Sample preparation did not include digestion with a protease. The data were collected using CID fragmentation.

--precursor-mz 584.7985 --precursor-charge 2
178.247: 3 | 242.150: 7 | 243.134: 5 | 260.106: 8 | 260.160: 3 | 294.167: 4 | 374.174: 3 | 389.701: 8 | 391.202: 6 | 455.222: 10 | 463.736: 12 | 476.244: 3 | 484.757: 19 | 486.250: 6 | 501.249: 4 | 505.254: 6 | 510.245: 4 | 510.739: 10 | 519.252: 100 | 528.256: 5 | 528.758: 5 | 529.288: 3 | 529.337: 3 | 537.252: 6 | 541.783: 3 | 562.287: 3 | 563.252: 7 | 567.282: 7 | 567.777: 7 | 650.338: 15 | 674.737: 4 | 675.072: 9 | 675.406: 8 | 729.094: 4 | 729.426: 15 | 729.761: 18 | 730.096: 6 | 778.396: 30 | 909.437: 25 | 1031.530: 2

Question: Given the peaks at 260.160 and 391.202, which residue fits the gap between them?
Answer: Here the gap is 131.042, a match for methionine (M) with its residue mass of 131.040.

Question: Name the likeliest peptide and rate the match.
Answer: HRNELQMQL (prob. 99%)

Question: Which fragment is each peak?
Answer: y2-H2O = 242.15, y2-NH3 = 243.13, int(QM) = 260.11, y2 = 260.16, b2 = 294.17, y3-NH3 = 374.17, b6++ = 389.70, y3 = 391.20, b7++ = 455.22, y4-H2O = 501.25, b8-H2O++ = 510.25, b8-NH3++ = 510.74, b4 = 537.25, b5 = 650.34, b6 = 778.40, b7 = 909.44, y8 = 1031.53

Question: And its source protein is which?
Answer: Rho-associated protein kinase 1 (ROCK1, Q13464), residues 1072 to 1080.

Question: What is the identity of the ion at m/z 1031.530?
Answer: m/z: 1031.530 | Ion: y8 | Description: the last 8 residues (RNELQMQL), charge 1+

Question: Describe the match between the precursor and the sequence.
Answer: The deviation from the calculated m/z of 584.7982 is +0.5 ppm.

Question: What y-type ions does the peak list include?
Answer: y2, y3 and y8.